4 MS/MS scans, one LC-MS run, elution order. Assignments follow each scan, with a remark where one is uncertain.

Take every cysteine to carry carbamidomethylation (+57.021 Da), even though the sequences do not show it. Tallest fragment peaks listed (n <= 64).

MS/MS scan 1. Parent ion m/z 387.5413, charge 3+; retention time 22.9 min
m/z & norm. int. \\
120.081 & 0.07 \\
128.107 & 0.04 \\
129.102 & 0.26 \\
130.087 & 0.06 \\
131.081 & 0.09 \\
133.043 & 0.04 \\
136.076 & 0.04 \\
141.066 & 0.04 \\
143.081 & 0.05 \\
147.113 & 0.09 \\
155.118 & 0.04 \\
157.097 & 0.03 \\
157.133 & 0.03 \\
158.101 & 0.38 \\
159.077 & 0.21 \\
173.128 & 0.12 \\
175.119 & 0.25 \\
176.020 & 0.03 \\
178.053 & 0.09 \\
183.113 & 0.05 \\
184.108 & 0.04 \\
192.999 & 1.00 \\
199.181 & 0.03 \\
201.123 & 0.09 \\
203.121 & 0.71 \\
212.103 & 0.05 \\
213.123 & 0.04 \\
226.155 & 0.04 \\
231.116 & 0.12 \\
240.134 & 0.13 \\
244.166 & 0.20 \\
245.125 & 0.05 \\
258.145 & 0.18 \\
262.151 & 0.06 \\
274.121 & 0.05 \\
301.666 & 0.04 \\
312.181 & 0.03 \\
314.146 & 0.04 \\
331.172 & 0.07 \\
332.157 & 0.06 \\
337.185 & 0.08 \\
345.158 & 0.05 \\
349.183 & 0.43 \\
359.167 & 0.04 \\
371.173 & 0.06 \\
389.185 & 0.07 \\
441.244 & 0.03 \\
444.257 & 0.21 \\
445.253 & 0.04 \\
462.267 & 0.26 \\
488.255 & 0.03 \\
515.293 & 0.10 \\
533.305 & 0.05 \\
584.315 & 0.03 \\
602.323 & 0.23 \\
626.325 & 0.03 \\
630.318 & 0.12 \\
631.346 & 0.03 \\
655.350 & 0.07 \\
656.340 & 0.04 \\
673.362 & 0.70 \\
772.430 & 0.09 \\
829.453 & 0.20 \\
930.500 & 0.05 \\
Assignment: MVTGVAS[-18.0106]ALSSR
How sure: 85%
Other candidates: nothing close
Mods: dehydration on S7 | Precursor error: +0.1 ppm | Organism: Homo sapiens
Annotation: 129.102 internal-GV-28, 131.081 internal-TG-28, 141.066 internal-AS[-18.0106], 157.097 internal-GV, 159.077 internal-TG, 173.128 internal-VT-28, 175.119 y1, 183.113 internal-VT-18, 201.123 internal-VT, 203.121 a2, 212.103 internal-AS[-18.0106]A, 231.116 b2, 240.134 internal-VAS[-18.0106], 245.125 y2-17, 258.145 internal-VTG, 262.151 y2, 301.666 y6^2, 331.172 y3-18, 332.157 y3-17, 337.185 y7^2, 349.183 y3, 371.173 b4-18, 389.185 b4, 444.257 y4-18, 462.267 y4, 488.255 b5, 515.293 y11^2, 533.305 y5, 584.315 y6-18, 602.323 y6, 655.350 y7-18, 656.340 y7-17, 673.362 y7, 772.430 y8, 829.453 y9, 930.500 y10

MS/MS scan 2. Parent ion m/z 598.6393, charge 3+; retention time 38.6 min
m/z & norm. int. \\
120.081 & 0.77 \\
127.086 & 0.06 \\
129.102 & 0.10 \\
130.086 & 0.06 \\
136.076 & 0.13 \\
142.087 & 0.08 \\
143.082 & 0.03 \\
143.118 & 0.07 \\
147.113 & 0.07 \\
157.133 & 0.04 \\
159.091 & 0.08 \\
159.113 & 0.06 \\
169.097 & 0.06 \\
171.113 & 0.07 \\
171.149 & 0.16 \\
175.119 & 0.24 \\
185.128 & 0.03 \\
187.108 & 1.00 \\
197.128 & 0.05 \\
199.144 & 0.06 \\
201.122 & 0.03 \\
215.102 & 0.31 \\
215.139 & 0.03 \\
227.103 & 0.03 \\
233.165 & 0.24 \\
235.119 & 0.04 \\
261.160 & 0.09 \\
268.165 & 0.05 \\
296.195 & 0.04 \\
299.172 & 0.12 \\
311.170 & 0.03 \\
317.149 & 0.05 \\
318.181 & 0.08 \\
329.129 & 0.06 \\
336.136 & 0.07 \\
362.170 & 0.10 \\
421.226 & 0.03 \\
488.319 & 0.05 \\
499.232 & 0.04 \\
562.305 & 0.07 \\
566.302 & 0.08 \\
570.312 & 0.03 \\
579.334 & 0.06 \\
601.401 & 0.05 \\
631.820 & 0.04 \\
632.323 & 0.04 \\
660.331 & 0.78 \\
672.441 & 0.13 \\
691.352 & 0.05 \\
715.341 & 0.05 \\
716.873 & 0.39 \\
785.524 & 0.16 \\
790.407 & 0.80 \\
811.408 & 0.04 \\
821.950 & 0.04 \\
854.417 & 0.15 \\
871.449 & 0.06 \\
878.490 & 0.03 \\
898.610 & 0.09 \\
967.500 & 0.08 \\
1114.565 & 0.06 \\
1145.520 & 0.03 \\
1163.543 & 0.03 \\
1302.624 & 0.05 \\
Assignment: DVFLGMFLYEYAR[+14.0157]R
How sure: 85%
Other candidates: nothing close
Mods: methylation on R13 | Precursor error: -0.6 ppm | Organism: Homo sapiens
Annotation: 120.081 immonium F, 136.076 immonium Y, 143.118 internal-LG-28, 171.113 internal-LG, 175.119 y1, 187.108 a2, 215.102 b2, 233.165 internal-FL-28, 261.160 internal-FL, 318.181 internal-FLG, 336.136 internal-GMF, 362.170 b3, 562.305 y4-17, 566.302 y8^2, 579.334 y4, 631.820 y9^2, 632.323 y9^2 iso1, 660.331 y10^2, 691.352 y5-17, 716.873 y11^2, 790.407 y12^2, 854.417 y6-17, 871.449 y6, 967.500 y7-17, 1114.565 y8-17, 1302.624 y10-17

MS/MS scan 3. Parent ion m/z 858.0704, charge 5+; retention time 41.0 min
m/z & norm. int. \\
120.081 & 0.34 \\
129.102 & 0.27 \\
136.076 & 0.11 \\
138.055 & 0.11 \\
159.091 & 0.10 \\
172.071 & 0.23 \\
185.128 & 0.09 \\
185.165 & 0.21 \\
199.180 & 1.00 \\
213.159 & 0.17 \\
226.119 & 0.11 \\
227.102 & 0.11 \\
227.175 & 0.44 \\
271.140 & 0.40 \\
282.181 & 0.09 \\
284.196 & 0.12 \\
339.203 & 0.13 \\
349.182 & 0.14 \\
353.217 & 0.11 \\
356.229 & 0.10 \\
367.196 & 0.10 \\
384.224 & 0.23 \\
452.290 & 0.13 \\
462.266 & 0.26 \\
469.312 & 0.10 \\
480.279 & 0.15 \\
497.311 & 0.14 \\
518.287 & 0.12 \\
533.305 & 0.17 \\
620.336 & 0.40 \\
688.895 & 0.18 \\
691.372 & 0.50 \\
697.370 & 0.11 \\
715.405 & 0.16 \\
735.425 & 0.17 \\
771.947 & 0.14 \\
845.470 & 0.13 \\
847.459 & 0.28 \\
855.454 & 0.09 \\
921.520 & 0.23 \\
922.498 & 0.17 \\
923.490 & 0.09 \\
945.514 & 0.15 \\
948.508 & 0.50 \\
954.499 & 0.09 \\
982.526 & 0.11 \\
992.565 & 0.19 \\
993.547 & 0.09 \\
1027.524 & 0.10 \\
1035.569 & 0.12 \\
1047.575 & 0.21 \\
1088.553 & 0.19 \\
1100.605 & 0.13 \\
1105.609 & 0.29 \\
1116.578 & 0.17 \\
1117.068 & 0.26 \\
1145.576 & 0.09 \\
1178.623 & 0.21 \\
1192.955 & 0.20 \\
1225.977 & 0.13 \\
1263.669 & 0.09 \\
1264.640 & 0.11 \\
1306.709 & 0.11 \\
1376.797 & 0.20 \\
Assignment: LLGNVLVTVLAIHFGKEFTPEVQASWQKMVTGVASALSSR as its M+2 isotope
How sure: 85%
Other candidates: nothing close
Mods: none | Organism: Homo sapiens
Annotation: 120.081 immonium F, 159.091 immonium W, 172.071 internal-GN, 185.128 internal-LA, 185.165 internal-VL-28, 199.180 a2, 213.159 internal-VL, 227.102 internal-PE, 227.175 b2, 271.140 internal-GNV, 284.196 b3, 349.182 y3, 384.224 internal-LGNV, 462.266 y4, 469.312 a5, 480.279 b5-17, 497.311 b5, 533.305 y5, 620.336 y6, 691.372 y7, 847.459 y9, 948.508 y10, 993.547 b27^3, 1047.575 y11, 1116.578 y21^2, 1178.623 y12, 1306.709 y13

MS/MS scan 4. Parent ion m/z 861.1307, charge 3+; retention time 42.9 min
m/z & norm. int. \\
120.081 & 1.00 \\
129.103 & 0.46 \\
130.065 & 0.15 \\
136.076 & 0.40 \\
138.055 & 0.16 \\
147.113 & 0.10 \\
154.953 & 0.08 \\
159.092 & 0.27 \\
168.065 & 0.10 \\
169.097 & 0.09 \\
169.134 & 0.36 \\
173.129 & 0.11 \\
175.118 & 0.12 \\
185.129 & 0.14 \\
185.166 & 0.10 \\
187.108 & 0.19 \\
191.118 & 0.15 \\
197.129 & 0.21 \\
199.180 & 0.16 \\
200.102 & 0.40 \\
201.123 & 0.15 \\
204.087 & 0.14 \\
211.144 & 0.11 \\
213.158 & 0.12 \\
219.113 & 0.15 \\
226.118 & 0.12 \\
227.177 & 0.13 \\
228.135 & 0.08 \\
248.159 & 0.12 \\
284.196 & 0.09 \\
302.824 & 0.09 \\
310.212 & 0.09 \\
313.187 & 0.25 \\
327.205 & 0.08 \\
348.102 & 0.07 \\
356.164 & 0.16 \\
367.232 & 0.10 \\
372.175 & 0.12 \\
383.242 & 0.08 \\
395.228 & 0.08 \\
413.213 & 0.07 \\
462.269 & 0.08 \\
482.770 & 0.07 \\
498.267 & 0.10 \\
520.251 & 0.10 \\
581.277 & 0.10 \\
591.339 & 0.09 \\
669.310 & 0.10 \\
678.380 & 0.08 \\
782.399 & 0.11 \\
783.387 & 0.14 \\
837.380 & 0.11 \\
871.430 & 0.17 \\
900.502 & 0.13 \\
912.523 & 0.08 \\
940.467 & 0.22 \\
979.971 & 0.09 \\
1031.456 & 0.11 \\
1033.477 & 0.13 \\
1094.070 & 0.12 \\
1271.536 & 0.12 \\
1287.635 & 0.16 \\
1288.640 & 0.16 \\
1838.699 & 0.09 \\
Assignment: Q[-17.0265]GLLPVLESFKVSFLSALEEYTK
How sure: 35%
Other candidates: nothing close
Annotation: 120.081 immonium F, 129.103 y1-18, 136.076 immonium Y, 147.113 y1, 248.159 y2, 284.196 internal-GLL, 310.212 internal-LPV, 367.232 a4, 372.175 internal-LEE, 395.228 b4, 462.269 internal-SFKV, 591.339 b6, 669.310 y5, 782.399 y6, 900.502 b17^2, 940.467 y8, 1094.070 y19^2, 1287.635 y11, 1288.640 y11 iso1

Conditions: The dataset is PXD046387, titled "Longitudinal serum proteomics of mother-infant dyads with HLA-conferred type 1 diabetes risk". Sample origin: Homo sapiens. Serum proteomes were profiled longitudinally in mother-infant dyads with HLA-conferred type 1 diabetes susceptibility, where infants were weaned to extensively hydrolyzed or regular infant formula. Maternal samples were taken in pregnancy, at delivery and postpartum, and infant samples from cord blood onward, to study feeding effects, dyad correlations and perinatal and age-related changes. The sample: material: cord blood serum; clinical group: HLA-conferred type 1 diabetes risk; time: birth. The proteins had been digested by trypsin. MS2 spectra: HCD, acquired on Q Exactive HF.